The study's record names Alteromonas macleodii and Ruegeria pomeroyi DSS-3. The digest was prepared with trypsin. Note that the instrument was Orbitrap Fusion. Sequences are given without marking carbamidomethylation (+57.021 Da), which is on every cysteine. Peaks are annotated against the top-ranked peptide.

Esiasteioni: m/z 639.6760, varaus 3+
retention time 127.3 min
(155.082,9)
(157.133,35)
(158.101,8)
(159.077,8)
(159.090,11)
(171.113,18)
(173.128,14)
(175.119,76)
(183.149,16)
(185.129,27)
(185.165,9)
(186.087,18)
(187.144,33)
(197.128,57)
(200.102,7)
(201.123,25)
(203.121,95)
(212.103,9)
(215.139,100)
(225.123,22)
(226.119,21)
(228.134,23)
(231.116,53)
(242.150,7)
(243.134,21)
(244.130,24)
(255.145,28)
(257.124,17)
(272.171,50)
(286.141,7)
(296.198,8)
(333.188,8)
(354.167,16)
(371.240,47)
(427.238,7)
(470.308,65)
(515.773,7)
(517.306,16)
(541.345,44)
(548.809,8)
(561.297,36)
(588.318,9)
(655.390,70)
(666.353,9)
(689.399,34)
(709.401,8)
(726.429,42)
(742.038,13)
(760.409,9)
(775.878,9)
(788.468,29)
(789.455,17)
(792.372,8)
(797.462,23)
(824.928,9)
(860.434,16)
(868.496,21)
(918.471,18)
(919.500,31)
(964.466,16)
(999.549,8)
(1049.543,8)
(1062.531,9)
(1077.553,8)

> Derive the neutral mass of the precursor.
Take the m/z, subtract 1.00728, multiply what remains by 3, and you get 1916.006 Da.

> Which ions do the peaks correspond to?
y1 = 175.119 | y2 = 272.171 | y3 = 371.240 | y4 = 470.308 | y5 = 541.345 | y6 = 655.390 | y7 = 726.429 | y8 = 797.462 | y9 = 868.496 | y10 = 999.549 | b2 = 231.116 | b8 = 918.471 | y2-NH3 = 255.145 | y7-NH3 = 709.401 | b4-H2O = 427.238 | a2 = 203.121 | internal AV = 171.113 | internal TV-CO = 173.128 | internal AN = 186.087 | internal LT-CO = 187.144 | internal VP = 197.128 | internal TV = 201.123 | internal LT = 215.139 | internal KD = 244.130 | internal AAN = 257.124 | internal VVP = 296.198

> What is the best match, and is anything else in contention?
  MVLTVKDMMAAANAVVPR, 0.99
Probably mixed in: EIELEDKFENMGAQMVKEVASR/4 at m/z 639.06, with b2 = 243.134 | y3 = 333.188 | y5 = 561.297 | y6 = 689.399 | y7 = 788.468 | y8 = 919.500